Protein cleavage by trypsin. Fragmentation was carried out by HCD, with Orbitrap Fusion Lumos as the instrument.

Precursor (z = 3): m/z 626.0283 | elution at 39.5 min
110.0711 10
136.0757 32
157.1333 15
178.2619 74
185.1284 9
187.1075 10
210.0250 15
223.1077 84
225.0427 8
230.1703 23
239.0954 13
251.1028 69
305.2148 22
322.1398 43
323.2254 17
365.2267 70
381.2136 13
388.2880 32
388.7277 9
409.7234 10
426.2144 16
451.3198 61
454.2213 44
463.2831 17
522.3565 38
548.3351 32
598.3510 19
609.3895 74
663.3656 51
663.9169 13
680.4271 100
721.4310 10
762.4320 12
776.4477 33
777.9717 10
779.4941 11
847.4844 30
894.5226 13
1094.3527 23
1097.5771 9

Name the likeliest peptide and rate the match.
SYALDK[TMTpro]DVASAK[TMTpro], secure, 99%

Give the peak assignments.
mz,ion
136.0757,Imm-Y
157.1333,int(AL-CO)
185.1284,int(AL)
223.1077,a2
251.1028,b2
305.2148,intact tag
322.1398,b3
451.3198,y1
522.3565,y2
548.3351,int(DK[TMTpro])
609.3895,y3
663.3656,int(DK[TMTpro]D)
663.9169,y7²⁺
680.4271,y4
721.4310,y8²⁺
762.4320,int(DK[TMTpro]DV)
776.4477,int(LDK[TMTpro]D)
777.9717,y9²⁺
779.4941,y5
894.5226,y6
1097.5771,b7